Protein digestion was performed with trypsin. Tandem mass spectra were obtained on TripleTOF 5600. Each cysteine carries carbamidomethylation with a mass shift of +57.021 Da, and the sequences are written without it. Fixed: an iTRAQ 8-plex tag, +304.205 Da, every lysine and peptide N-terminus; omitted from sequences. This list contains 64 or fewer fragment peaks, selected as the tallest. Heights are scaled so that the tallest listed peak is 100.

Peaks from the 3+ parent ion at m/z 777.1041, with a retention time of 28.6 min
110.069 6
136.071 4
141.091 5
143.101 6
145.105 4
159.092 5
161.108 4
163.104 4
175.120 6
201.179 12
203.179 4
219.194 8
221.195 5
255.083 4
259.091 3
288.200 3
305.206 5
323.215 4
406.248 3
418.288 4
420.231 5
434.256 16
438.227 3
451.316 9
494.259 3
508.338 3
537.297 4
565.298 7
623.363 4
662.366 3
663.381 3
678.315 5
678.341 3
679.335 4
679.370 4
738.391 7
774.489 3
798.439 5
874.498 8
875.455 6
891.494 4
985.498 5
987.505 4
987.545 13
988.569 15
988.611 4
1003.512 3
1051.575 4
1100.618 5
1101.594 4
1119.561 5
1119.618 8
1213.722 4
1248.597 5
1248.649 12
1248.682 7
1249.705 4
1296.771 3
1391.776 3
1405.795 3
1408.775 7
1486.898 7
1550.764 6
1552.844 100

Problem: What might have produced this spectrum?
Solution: EEDVPLIIIQHN(deam)DGK (0.99)

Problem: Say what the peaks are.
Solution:
451.316 y(1)+
508.338 y(2)+
623.363 y(3)+
738.391 y(4)+
875.455 y(5)+
438.227 y(5)++
1003.512 y(6)+
434.256 b(1)+
678.315 b(3)+
987.545 b(6)+
1100.618 b(7)+
1213.722 b(8)+
985.498 y(6)-H2O+
663.381 y(9)-NH3++
110.069 immonium H